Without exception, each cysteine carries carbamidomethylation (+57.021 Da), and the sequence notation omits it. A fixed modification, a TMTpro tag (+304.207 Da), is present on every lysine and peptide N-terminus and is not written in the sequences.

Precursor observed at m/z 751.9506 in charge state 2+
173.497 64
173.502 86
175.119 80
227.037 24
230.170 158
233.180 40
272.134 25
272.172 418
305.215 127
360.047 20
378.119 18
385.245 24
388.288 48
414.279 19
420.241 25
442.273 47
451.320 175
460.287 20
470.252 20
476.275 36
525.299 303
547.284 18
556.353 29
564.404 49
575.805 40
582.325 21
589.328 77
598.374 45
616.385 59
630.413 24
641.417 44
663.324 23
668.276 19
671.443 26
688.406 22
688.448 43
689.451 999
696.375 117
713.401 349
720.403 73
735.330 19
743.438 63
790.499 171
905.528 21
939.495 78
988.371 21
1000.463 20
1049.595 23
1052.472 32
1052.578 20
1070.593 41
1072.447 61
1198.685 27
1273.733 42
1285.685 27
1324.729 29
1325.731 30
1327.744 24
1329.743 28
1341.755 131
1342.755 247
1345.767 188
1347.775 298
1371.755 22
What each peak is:
b3	713.401
y1	451.320
y4	790.499
intact tag	305.215
b3-17	696.375
b5	939.495
p-17^2	743.438
y2	564.404
b1	442.273
b2	598.374
y5	905.528
b5^2	470.252
b6	1052.578
a1	414.279
Peptide candidates:
  HRDPELK | fairly high
PTMs: only the fixed ones
Monoisotopic mass: 1501.8862 Da
Explained intensity: 24%
Cleavages seen: 5 of 6
Species: Rattus norvegicus
Order taken from the database: P4-E5

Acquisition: The sample was sourced from Rattus norvegicus. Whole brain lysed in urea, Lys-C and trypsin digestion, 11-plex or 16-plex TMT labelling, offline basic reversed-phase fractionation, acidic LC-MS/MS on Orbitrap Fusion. Experimental condition: material: whole brain. Cleavage enzyme: trypsin. The fragmentation method was HCD, and the measurements were made on Orbitrap Fusion.